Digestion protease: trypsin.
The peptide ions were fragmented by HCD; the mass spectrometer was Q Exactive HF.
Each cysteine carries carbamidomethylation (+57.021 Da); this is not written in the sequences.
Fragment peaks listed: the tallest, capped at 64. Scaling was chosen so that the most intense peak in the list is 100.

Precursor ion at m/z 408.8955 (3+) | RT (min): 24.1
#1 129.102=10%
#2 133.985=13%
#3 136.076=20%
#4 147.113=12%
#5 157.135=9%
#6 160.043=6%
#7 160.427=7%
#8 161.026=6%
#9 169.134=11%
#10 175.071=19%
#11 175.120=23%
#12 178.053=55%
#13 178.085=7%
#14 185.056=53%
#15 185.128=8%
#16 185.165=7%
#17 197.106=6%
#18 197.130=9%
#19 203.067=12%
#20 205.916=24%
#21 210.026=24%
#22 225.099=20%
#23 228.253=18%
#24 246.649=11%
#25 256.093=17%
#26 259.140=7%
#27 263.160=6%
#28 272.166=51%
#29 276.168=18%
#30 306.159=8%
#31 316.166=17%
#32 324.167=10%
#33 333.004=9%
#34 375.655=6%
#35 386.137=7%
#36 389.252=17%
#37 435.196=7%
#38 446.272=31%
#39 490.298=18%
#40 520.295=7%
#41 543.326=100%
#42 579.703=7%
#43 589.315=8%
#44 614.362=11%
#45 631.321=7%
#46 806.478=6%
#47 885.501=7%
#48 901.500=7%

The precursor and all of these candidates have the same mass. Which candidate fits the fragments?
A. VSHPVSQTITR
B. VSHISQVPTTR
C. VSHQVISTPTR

Answer: A
For the b and y ions, the match counts are 7 for A, 4 for B and 4 for C.

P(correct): 99%
Matched peaks: 175.120 -> y1 +R, 276.168 -> y2 +T, 389.252 -> y3 +I, 490.298 -> y4 +T, 901.500 -> y8, 324.167 -> b3 +VSH, 520.295 -> b5 +PV, 259.140 -> y2-NH3, 306.159 -> b3-H2O, 589.315 -> b6-H2O